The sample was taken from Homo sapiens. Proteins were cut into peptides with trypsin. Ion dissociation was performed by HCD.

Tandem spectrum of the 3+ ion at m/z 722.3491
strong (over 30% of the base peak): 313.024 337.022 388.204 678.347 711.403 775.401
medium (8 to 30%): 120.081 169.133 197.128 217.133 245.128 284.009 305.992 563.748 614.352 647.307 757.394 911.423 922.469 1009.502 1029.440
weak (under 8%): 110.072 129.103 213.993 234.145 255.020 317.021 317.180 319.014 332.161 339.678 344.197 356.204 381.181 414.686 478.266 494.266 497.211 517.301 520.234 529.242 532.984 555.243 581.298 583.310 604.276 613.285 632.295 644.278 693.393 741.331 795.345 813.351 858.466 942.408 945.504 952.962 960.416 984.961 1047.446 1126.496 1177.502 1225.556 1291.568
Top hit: VPFSSGQHSTQSFPPSLM(ox)SK
Confidence: confident
Lower-ranked matches: n/a
PTMs: oxidation on M18; Molecular formula: C95H145N25O31S; Cleavages seen: 10 of 19; From protein: AF4/FMR2 family member 4 (AFF4, Q9UHB7); Residues: 226-245; Organism: Homo sapiens; Measured neutral mass: 2164.025 Da; Residues whose order the peaks leave open: V1-P2, S4-Q11, S19-K20
Assigned peaks: 110.072: H immonium, 120.081: F immonium, 129.103: y1-H2O, 169.133: a2, 197.128: b2, 217.133: internal PF-CO, 234.145: y2, 245.128: internal PF, 317.180: y3-CH4SO, 332.161: internal PFS, 339.678: y6++, 344.197: b3, 356.204: y7-CH4SO++, 381.181: y3, 388.204: y7++, 494.266: y4, 517.301: y5-CH4SO, 581.298: y5, 604.276: internal PFSSGQ, 613.285: b12-H2O++, 614.352: y6-CH4SO, 678.347: y6, 711.403: y7-CH4SO, 757.394: y7-H2O, 775.401: y7, 858.466: y8-CH4SO, 911.423: y17++, 922.469: y8, 945.504: y9-CH4SO, 952.962: y18-CH4SO++, 984.961: y18++, 1009.502: y9, 1225.556: b12-H2O